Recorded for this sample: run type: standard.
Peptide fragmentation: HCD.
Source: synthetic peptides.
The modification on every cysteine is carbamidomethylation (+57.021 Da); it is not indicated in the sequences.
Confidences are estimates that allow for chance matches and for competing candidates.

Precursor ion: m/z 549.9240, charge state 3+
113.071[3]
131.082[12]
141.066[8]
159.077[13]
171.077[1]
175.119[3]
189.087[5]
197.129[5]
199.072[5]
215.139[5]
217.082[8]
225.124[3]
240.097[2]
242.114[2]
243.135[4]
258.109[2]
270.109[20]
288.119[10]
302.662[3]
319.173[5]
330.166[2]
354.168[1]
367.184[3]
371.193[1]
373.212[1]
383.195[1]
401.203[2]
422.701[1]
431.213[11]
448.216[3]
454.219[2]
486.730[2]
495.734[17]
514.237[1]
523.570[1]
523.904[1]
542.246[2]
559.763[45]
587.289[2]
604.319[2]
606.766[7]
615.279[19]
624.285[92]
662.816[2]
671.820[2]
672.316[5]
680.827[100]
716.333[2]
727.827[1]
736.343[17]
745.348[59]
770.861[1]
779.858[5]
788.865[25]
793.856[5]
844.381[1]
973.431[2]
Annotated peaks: {"y1": 175.119, "y3": 319.173, "y4": 448.216, "y5": 604.319, "y5 2+": 302.662, "y6 2+": 367.184, "y7 2+": 431.213, "y8 2+": 495.734, "y9 2+": 559.763, "y10 2+": 624.285, "y11 2+": 680.827, "y11 3+": 454.219, "y12 2+": 745.348, "y13 2+": 788.865, "b2": 159.077, "b3": 288.119, "b4": 401.203, "y5-NH3": 587.289, "y6-NH3": 716.333, "y7-NH3 2+": 422.701, "y8-NH3": 973.431, "y8-H2O 2+": 486.730, "y10-H2O 2+": 615.279, "y11-H2O 2+": 671.820, "y11-NH3 2+": 672.316, "y12-H2O 2+": 736.343, "y13-H2O 2+": 779.858, "b2-H2O": 141.066, "b3-H2O": 270.109, "b4-H2O": 383.195, "a2": 131.082, "a4": 373.212, "int. SE-CO": 189.087, "int. SE-H2O": 199.072, "int. EL-CO": 215.139, "int. SE": 217.082, "int. EL-H2O": 225.124, "int. EQ-H2O": 240.097, "int. EL": 243.135, "int. EQ": 258.109, "int. SEL": 330.166, "int. LEQ": 371.193}
Candidate: ASELEQEQEREGSR, 99%
Modified residues: none | Monoisotopic mass: 1646.7496 Da | Intensity explained: 93% | Observed mass: 1646.750 Da | Residues the ladder does not order: G12-S13